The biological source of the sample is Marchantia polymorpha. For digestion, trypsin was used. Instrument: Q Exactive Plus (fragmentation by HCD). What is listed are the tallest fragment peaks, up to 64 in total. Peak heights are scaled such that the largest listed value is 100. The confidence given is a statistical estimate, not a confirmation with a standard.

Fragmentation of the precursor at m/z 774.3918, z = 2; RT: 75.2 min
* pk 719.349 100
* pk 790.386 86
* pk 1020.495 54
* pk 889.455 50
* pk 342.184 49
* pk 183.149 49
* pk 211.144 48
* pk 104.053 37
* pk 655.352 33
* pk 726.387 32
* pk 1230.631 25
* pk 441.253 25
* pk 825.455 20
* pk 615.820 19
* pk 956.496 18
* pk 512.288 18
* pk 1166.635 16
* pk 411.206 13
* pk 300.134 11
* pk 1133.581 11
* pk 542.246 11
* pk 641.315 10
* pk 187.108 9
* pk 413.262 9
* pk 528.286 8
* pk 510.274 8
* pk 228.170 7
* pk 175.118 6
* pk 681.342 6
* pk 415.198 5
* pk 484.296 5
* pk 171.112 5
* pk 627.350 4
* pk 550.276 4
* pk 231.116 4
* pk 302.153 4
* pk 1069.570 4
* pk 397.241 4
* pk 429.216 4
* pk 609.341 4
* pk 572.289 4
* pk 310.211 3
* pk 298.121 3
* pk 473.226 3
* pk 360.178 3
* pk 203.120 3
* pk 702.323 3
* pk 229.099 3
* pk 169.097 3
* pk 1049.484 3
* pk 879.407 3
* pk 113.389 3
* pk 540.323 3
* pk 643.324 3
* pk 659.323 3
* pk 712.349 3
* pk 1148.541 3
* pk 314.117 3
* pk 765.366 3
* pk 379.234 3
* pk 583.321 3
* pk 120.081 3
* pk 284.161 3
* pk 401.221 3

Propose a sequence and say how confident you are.
VSMPIMVAPTAM[Oxidation]QR
Certainty: near certain, 99%

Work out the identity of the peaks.
104.05 is imm M; 169.10 is b(2)-H2O; 171.11 is VA internal; 175.12 is y(1); 183.15 is PI-CO internal; 187.11 is b(2); 203.12 is MV-CO internal; 211.14 is PI internal; 229.10 is MP internal; 231.12 is MV internal; 300.13 is b(3)-H2O; 302.15 is MVA internal; 342.18 is MPI internal; 415.20 is b(4); 429.22 is SMPI internal; 441.25 is PIMV internal; 473.23 is MPIM internal; 510.27 is b(5)-H2O; 512.29 is PIMVA internal; 528.29 is b(5); 609.34 is PIMVAP internal; 615.82 is y(11) 2+; 641.32 is b(6)-H2O; 655.35 is y(6)-CH4SO; 659.32 is b(6); 681.34 is y(12) 2+; 702.32 is y(6)-NH3; 719.35 is y(6); 726.39 is y(7)-CH4SO; 790.39 is y(7); 825.46 is y(8)-CH4SO; 889.46 is y(8); 956.50 is y(9)-CH4SO; 1020.50 is y(9); 1133.58 is y(10); 1166.64 is y(11)-CH4SO; 1230.63 is y(11)

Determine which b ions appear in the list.
b2, b4, b5 and b6.